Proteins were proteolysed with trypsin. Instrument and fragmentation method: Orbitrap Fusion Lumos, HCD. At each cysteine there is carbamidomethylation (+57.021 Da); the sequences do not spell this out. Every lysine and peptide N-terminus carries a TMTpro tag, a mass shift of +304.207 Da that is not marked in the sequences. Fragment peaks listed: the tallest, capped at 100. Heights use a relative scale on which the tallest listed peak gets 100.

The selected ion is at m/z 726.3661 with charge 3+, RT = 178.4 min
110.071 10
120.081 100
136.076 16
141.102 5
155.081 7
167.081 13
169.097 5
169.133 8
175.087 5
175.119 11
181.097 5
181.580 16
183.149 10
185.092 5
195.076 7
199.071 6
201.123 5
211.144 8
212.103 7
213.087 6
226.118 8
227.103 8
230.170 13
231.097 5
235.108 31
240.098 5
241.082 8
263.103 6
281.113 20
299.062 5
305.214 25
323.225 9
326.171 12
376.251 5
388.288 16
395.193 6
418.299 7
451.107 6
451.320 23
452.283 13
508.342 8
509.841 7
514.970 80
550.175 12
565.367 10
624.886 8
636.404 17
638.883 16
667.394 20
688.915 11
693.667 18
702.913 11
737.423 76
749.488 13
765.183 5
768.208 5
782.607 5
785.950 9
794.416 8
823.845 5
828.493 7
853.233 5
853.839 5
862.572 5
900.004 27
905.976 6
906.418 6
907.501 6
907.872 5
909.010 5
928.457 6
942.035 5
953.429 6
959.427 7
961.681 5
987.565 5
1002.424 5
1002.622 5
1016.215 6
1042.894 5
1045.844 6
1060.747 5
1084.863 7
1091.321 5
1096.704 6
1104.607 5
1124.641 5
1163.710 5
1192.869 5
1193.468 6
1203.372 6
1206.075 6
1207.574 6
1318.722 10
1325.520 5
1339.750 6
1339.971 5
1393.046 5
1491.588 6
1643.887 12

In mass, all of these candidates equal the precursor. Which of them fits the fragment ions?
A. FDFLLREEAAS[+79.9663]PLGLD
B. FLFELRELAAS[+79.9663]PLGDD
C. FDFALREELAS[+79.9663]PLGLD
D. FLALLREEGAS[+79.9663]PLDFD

D
Matches (b and y ions) = 1 for A, 2 for B, 1 for C and 10 for D.

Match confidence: 99%
Fragment assignments: 120.08: F immonium, 263.10: y2-H2O, 281.11: y2, 305.21: whole tag, 326.17: internal PLD, 452.28: b1, 509.84: b6^2, 565.37: b2, 636.40: b3, 638.88: b8^2, 667.39: b9^2, 702.91: b10^2, 737.42: b11-H3PO4^2, 749.49: b4, 785.95: b12-H3PO4^2, 862.57: b5, 900.00: b14-H3PO4^2